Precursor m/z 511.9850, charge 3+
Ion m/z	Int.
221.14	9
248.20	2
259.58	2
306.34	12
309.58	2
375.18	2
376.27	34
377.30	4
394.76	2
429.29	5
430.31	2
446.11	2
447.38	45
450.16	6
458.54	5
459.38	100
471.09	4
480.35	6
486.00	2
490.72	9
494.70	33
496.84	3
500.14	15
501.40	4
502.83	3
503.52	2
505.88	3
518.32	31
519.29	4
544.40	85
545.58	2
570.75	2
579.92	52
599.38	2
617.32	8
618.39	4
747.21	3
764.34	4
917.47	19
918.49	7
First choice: (tmt)-IGFAEK(ac)VAAK(tmt)
Est. probability: 99%
Monoisotopic mass: 1532.9332 Da
Share of listed intensity explained: 81%
From protein: Fumarate hydratase, mitochondrial (FH, P07954)
Precursor neutral mass: 1532.933 Da
Explained peaks: y1 at 376.27, y2 at 447.38, y3 at 518.32, y4 at 617.32, y6 3+ at 306.34, y7 2+ at 494.70, b4 at 618.39, b6 at 917.47, b6 2+ at 459.38, b8 2+ at 544.40, b9 2+ at 579.92, y2-H2O at 429.29, y4-H2O at 599.38, y1 iso1 at 377.30, b6 iso1 at 918.49

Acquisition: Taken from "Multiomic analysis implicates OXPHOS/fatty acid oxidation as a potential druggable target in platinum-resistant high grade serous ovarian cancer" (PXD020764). The sample was taken from Homo sapiens. Sample details: material: cells; health: high grade serous ovarian cancer; extract: acetyl-lysine peptide enrichment (acetylome); multiplexed conditions: cell line pairs (platinum-sensitive and resistant), carboplatin 8 h, 24 h or vehicle, plus bridge channel. Protease for the digest: trypsin. Instrument used: Orbitrap Fusion. Fragmentation used: CID. The fragment scans are low resolution (about ±0.5 m/z).